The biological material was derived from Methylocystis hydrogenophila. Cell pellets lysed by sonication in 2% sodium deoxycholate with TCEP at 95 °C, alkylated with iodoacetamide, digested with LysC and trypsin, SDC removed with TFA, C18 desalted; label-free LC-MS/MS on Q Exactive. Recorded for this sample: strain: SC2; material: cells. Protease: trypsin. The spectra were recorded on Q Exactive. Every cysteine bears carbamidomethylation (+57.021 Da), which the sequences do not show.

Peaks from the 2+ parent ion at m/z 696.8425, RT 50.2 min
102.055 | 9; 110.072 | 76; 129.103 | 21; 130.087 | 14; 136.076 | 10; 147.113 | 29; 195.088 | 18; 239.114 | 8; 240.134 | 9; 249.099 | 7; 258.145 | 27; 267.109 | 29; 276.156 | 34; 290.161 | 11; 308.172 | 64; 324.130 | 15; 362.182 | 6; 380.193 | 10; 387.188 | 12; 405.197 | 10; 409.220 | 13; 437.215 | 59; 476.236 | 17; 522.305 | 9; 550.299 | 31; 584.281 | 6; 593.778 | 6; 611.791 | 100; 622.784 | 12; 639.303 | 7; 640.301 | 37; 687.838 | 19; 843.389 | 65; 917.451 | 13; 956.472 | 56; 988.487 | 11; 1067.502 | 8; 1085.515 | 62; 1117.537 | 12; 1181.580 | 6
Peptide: LGHEIFGYAEEK, firm, 99%
Formula: C64H93N15O20
Theoretical neutral mass: 1391.6721 Da
Precursor error: -1.2 ppm
Share of listed intensity explained: 96%
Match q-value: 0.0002
Source protein: DUF2267 domain-containing protein (F7D13_16285, A0ABX6EMB4)
Protein positions: 96-107
Precursor neutral mass: 1391.670 Da
Residues the ladder does not order: F6-G7
Fragment assignments: 102.06 = E immonium, 110.07 = H immonium, 129.10 = y1-H2O, 130.09 = y1-NH3, 136.08 = Y immonium, 147.11 = y1, 195.09 = int. GH, 239.11 = int. HE-CO, 249.10 = int. HE-H2O, 258.15 = y2-H2O, 267.11 = int. HE, 276.16 = y2, 290.16 = b3-H2O, 308.17 = b3, 324.13 = int. GHE, 362.18 = int. HEI-H2O, 380.19 = int. HEI, 387.19 = y3-H2O, 405.20 = y3, 409.22 = a4, 437.22 = b4, 476.24 = y4, 522.31 = a5, 550.30 = b5, 611.79 = y10^2+, 639.30 = y5, 640.30 = y11^2+, 687.84 = parent-H2O^2+, 843.39 = y7, 917.45 = b8, 956.47 = y8, 988.49 = b9, 1067.50 = y9-H2O, 1085.52 = y9, 1117.54 = b10